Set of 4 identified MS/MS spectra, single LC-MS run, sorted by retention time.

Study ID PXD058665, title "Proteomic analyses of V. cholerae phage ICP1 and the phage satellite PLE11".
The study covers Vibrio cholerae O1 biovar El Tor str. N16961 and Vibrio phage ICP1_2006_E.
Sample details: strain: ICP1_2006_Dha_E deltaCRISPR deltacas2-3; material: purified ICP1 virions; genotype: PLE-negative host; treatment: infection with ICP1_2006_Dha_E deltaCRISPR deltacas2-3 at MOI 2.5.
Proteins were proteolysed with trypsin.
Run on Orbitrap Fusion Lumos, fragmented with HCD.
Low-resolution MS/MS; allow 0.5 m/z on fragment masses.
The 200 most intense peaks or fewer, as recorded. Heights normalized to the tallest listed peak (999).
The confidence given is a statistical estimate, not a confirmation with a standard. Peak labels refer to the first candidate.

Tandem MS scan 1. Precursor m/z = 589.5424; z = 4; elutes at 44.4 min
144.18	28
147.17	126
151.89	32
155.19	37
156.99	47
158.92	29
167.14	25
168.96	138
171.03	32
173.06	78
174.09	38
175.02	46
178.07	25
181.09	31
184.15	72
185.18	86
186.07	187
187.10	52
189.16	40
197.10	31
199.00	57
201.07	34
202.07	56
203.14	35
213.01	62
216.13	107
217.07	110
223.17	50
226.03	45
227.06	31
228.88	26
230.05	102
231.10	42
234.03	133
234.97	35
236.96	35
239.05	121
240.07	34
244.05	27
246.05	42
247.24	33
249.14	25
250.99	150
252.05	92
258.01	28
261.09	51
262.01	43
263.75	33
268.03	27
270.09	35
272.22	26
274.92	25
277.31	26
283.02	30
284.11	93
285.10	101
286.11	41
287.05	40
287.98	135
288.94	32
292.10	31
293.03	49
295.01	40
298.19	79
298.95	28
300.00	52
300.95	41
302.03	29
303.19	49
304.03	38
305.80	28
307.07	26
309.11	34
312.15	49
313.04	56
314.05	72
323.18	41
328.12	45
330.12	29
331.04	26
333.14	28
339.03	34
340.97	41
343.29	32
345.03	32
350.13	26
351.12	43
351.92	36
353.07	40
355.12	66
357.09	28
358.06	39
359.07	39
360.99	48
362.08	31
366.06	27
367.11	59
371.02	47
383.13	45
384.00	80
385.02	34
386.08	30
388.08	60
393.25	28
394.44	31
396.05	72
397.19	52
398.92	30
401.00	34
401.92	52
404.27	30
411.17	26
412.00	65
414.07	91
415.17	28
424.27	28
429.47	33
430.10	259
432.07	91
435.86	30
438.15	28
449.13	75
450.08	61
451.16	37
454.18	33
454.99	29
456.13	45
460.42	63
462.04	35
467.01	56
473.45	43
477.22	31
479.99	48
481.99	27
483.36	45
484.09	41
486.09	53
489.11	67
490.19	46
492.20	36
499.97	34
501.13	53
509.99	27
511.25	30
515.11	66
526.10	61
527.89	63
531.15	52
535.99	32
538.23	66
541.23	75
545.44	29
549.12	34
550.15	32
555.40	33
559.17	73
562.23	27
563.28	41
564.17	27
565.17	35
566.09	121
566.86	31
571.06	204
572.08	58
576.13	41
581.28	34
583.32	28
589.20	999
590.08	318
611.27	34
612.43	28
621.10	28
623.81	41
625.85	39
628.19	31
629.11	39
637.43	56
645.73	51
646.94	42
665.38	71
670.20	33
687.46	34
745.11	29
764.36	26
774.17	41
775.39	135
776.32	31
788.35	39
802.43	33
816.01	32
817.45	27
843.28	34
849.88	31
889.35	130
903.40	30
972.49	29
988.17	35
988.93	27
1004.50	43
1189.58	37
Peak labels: 147.17 y1, 234.03 y2, 333.14 y3, 430.10 y4, 559.17 y5, 788.35 y7, 889.35 y8, 1189.58 y11, 186.07 b2, 501.13 b5, 775.39 b15-H2O(2+), 216.13 y2-H2O or y4(2+)
Suggested sequence: GQDTVGQYSETNSVTTKEPVSK
Reliability: near certain
Other possibilities: -
Mods: none | Theoretical neutral mass: 2354.1238 Da | Error: +7.1 ppm | Backbone bonds with an ion: 10 of 21 | Source protein: Uncharacterized protein ORF126 (ORF126, F1D1E9)

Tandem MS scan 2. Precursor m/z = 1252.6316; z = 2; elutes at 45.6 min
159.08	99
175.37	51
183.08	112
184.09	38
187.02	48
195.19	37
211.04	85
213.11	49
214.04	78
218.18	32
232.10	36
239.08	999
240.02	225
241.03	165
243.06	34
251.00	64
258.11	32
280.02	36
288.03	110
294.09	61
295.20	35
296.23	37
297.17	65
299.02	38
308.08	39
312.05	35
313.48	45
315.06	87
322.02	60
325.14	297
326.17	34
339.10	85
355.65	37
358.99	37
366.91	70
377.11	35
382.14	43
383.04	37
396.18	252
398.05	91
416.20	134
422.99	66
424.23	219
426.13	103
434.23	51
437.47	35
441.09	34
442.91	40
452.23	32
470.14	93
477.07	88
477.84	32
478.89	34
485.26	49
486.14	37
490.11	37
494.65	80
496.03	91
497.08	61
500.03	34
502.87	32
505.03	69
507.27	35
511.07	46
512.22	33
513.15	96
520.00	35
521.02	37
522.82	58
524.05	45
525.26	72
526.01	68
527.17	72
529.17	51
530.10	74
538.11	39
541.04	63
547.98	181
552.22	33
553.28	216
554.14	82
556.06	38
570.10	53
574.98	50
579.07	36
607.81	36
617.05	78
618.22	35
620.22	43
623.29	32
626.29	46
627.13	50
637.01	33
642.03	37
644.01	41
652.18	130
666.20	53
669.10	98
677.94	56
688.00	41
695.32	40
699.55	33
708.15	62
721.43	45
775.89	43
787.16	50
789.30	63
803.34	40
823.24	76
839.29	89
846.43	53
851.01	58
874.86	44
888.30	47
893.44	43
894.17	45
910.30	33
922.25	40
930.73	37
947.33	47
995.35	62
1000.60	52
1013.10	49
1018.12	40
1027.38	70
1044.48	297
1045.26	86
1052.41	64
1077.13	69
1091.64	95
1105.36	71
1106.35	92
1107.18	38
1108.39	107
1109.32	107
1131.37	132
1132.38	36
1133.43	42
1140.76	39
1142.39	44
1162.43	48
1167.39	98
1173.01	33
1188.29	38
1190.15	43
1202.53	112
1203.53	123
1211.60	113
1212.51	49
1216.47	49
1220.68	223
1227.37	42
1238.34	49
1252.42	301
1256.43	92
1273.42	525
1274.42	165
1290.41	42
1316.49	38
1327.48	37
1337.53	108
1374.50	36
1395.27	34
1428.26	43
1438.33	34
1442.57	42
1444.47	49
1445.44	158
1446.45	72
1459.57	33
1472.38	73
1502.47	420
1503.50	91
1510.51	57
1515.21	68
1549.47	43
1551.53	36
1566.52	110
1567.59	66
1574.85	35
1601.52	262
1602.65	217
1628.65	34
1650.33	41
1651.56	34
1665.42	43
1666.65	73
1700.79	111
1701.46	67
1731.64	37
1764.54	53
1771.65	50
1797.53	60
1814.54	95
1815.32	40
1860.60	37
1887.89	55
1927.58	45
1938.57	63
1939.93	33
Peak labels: 322.02 y2, 1108.39 y10, 1337.53 y13, 1566.52 y16, 1109.32 y22(2+), 1202.53 y24(2+), 159.08 b2, 288.03 b3, 416.20 b4, 513.15 b5, 626.29 b6, 839.29 b8, 1167.39 b12, 1887.89 b20, 893.44 y8-NH3, 398.05 b4-H2O, 1220.68 b13-H2O, 485.26 a5, 1567.59 y16+i
Suggested sequence: TGEKPINVVGGDAASPTGHVGHTM[+15.9949]R
Reliability: near certain
Other possibilities: -
Mods: oxidation on M24 | Theoretical neutral mass: 2503.2238 Da | Error: +9.9 ppm | Backbone bonds with an ion: 12 of 24 | Source protein: Flagellar hook protein FlgE (VC_2197, Q9KQ10)

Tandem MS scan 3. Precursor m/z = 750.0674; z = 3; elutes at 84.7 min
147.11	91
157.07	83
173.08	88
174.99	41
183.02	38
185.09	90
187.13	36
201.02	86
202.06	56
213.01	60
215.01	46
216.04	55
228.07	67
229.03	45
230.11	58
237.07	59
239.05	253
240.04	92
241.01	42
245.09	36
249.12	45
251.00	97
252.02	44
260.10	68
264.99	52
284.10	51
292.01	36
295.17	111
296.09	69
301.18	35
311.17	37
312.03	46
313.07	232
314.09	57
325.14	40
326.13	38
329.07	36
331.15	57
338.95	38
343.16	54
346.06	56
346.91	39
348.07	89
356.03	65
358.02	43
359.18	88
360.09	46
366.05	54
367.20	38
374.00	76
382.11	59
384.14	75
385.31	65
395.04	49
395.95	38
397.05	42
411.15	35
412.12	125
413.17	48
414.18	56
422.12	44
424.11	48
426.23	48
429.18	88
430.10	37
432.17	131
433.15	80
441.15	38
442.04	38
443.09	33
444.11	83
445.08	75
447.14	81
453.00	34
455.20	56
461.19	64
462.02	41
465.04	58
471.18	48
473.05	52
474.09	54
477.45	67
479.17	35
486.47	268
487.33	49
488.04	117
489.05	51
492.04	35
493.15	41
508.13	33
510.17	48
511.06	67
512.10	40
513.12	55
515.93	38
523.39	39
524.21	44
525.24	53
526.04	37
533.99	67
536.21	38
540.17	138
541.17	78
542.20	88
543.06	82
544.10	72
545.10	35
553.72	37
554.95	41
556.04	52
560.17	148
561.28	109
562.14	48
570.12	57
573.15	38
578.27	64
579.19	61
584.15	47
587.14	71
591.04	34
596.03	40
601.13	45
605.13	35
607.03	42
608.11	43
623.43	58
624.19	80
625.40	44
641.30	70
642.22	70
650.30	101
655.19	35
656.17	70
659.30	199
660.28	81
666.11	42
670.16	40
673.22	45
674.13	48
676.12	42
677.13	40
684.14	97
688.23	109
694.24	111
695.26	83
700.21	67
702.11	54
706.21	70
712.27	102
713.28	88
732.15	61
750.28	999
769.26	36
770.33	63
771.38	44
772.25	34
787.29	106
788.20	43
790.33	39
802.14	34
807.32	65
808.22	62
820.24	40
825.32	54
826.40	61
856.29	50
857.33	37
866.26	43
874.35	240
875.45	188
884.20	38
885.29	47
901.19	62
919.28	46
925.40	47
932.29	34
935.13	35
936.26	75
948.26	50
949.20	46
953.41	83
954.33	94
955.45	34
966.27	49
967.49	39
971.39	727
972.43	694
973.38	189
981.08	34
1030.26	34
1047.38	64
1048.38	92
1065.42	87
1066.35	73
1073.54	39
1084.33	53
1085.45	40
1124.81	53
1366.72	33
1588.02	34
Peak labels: 147.11 y1, 260.10 y2, 331.15 y3, 432.17 y4, 560.17 y5, 659.30 y6, 787.29 y7, 874.35 y8, 971.39 y9, 486.47 y9(2+), 201.02 b2, 465.04 b4, 578.27 b5, 807.32 b7, 936.26 b8, 1065.42 b9, 688.23 b12(2+), 313.07 y3-H2O, 414.18 y4-H2O, 542.20 y5-H2O, 641.30 y6-H2O, 642.22 y6-NH3, 953.41 y9-H2O, 183.02 b2-H2O, 346.06 b3-H2O, 447.14 b4-H2O, 919.28 b8-NH3, 1047.38 b9-H2O, 173.08 a2, 660.28 y6+i, 788.20 y7+i, 1066.35 b9+i
Suggested sequence: VTYTLNDEEVIPSQVQTAIK
Reliability: near certain
Other possibilities: -
Mods: none | Theoretical neutral mass: 2247.1634 Da | Error: +7.5 ppm | Backbone bonds with an ion: 15 of 19 | Source protein: Putative baseplate component (ORF73, F1D195)

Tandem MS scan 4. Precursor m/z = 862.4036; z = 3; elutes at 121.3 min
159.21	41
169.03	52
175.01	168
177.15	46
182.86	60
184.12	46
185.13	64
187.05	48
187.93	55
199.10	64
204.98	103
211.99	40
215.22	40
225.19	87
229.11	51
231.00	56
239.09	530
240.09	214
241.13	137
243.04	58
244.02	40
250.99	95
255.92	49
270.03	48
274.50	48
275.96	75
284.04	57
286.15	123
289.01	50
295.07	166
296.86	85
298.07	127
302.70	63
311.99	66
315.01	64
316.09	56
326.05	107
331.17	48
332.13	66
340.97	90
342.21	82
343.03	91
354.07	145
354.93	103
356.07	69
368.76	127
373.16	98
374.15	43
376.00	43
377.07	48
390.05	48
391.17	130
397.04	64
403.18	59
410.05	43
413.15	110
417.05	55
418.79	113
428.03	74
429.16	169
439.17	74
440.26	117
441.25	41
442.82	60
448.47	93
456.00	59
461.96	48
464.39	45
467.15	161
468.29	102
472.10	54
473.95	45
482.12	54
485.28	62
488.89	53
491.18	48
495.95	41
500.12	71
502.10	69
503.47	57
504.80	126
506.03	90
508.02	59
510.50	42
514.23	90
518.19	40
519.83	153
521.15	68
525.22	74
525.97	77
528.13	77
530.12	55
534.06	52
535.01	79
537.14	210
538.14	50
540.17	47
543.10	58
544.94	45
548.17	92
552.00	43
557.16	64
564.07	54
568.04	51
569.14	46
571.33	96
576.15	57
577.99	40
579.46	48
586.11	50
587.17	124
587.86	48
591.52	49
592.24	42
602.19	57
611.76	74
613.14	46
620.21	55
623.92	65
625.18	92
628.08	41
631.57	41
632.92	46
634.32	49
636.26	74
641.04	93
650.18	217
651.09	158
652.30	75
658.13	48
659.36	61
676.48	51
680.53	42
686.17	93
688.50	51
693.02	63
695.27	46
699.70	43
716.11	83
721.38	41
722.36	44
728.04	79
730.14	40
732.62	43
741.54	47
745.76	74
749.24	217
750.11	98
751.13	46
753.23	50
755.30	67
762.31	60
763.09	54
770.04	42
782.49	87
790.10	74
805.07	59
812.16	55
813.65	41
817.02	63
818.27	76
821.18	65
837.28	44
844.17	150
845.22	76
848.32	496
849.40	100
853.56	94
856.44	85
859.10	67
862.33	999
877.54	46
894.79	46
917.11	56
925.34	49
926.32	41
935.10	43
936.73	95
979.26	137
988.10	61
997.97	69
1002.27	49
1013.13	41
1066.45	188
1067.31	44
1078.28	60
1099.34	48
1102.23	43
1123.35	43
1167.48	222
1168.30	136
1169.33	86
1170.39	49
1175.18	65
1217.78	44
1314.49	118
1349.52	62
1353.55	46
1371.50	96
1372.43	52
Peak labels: 175.01 y1, 377.07 y3, 537.14 y4, 650.18 y5, 749.24 y6, 848.32 y7, 1066.45 y9, 1167.48 y10, 1314.49 y11, 1371.50 y12, 354.07 b3, 467.15 b4, 429.16 b8(2+), 636.26 b12(2+), 538.14 y4+i, 750.11 y6+i, 849.40 y7+i, 1067.31 y9+i, 1168.30 y10+i, 1372.43 y12+i
Suggested sequence: [-17.0265]-QEIIDSMGENNGFTSMVVLC[+57.0215]TTR
Reliability: near certain
Other possibilities: -
Mods: cyclisation to pyroglutamate on the N-terminus and carbamidomethylation on C20 | Theoretical neutral mass: 2584.1608 Da | Error: +10.9 ppm | Backbone bonds with an ion: 13 of 22 | Source protein: Putative major head protein (ORF122, F1D1E5)